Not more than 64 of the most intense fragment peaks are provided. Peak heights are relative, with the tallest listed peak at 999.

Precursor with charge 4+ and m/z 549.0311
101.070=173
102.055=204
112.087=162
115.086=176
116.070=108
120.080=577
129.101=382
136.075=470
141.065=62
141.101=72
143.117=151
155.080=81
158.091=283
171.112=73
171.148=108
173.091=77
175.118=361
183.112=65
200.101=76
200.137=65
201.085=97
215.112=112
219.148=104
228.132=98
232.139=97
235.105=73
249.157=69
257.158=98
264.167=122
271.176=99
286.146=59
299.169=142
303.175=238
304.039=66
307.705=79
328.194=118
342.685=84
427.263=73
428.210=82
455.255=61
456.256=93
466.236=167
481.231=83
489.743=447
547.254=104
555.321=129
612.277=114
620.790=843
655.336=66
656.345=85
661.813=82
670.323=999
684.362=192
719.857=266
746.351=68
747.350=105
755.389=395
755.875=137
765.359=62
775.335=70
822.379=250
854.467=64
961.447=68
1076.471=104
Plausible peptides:
1. [Carbamidomethyl]-AKAAGVEAVVFDRGGNQYAGR (55%)
2. AK[Carbamidomethyl]AAGVEAVVFDRGGNQYAGR (15%)
Same sequence; the site is what is uncertain.
Explained peaks (best match): 101.070 (a_1), 102.055 (imm(E)), 112.087 (imm(R-NH3)), 120.080 (b_2-H2O 2+), 136.075 (imm(Y)), 143.117 (int AV-CO), 158.091 (y_1-NH3), 171.112 (int AV), 173.091 (int EA-CO), 175.118 (y_1), 200.101 (int AAG), 200.137 (int KA), 201.085 (int EA), 215.112 (y_2-NH3), 228.132 (int AGV), 232.139 (y_2), 235.105 (int YA), 257.158 (b_2), 271.176 (int KAA), 286.146 (y_3-NH3), 299.169 (int AAGV), 303.175 (y_3), 328.194 (b_3), 342.685 (b_7 2+), 456.256 (b_5), 466.236 (y_4), 481.231 (y_9-NH3 2+), 489.743 (y_9 2+), 547.254 (y_10 2+), 555.321 (b_6), 612.277 (y_11-NH3 2+), 620.790 (y_11 2+), 661.813 (y_12-NH3 2+), 670.323 (y_12 2+), 684.362 (b_7), 719.857 (y_13 2+), 765.359 (y_7), 822.379 (y_8), 854.467 (b_9), 961.447 (y_9-NH3), 1076.471 (y_10-NH3)

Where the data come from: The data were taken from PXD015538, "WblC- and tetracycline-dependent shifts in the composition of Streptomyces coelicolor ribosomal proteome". Sample source (organism): Streptomyces coelicolor A3(2). Proteins were cut into peptides with trypsin. MS instrument: Q Exactive | fragmentation: HCD.